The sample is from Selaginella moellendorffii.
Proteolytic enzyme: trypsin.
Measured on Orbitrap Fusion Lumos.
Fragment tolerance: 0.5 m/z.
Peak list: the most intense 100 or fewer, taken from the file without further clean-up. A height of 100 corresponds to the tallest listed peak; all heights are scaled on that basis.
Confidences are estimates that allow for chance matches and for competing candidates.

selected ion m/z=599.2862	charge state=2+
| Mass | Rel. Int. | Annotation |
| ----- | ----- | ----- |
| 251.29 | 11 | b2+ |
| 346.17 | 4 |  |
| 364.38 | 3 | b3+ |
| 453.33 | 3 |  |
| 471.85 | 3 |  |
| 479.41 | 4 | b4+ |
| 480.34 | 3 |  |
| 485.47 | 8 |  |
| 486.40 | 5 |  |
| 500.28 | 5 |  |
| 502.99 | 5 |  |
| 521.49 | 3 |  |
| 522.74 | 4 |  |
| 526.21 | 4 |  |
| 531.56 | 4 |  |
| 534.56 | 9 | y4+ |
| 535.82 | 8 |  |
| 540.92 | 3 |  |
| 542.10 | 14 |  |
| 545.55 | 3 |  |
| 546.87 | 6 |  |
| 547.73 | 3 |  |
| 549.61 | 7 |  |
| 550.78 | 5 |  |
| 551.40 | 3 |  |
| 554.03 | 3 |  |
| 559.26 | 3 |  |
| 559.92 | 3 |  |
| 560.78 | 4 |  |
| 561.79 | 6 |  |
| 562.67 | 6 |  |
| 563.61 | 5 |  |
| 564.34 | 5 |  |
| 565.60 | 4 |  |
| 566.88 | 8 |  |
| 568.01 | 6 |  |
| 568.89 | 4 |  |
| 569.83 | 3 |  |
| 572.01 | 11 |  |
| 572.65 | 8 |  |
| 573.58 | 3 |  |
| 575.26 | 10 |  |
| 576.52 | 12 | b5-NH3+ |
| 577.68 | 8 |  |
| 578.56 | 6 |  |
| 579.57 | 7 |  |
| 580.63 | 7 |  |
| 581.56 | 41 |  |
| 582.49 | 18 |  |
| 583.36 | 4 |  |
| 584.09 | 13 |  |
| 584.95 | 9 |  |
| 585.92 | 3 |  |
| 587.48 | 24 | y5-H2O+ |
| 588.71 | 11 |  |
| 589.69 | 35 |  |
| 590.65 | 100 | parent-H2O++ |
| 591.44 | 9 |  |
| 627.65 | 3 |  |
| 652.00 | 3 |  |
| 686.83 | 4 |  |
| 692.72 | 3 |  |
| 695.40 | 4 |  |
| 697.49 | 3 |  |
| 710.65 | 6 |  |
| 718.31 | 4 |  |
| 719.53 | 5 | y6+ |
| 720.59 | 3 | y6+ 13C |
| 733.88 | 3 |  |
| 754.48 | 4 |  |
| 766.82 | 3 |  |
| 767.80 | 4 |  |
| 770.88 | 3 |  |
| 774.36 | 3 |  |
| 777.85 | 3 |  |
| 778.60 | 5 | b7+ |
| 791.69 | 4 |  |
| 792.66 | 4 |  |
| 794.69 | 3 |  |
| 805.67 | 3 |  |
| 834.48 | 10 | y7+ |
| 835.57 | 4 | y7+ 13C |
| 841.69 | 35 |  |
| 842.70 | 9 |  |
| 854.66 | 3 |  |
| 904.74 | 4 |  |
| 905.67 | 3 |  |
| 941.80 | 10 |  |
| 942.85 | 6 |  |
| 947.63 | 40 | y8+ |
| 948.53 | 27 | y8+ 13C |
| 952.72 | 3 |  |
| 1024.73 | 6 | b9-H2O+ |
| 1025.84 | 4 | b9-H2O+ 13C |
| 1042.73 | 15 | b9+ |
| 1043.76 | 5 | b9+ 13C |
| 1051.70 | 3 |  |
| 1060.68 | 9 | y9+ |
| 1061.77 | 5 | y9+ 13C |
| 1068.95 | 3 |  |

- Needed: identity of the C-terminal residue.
  Histidine (H).

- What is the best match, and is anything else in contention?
  HLLDNANYTH
Est. probability: 0.99